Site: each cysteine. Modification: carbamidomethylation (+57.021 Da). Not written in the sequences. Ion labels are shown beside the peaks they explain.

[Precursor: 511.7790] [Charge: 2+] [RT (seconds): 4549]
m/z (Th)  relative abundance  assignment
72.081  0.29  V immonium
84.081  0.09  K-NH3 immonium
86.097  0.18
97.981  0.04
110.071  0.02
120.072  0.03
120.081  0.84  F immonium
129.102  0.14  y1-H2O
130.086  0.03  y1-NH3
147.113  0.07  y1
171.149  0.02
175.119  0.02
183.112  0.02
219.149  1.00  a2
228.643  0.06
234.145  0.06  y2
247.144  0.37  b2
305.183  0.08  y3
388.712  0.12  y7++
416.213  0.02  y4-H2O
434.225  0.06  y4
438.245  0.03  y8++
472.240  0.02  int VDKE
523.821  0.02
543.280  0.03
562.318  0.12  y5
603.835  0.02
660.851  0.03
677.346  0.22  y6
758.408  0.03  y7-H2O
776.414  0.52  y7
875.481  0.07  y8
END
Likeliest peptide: FVVDKEASK, high
Modified residues: none
Bond coverage: 8 of 8
Protein: Pyruvate carboxylase 1 (pyc-1, O17732)
Position in protein: 1084-1092
Organism: Caenorhabditis elegans
Observed mass: 1021.543 Da
Cleavage: one end was not made by the enzyme

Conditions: Origin (species): Caenorhabditis elegans. Experimental condition: material: whole animals, neuronal proteins labelled by TurboID; genotype: pan-neuronal pkc-1(A160E) gain of function; pan-neuronal TurboID; time: young adult; extract: streptavidin-enriched proteins, phosphopeptides. Protease used: trypsin. Precursors were fragmented using HCD; instrument: Q Exactive HF.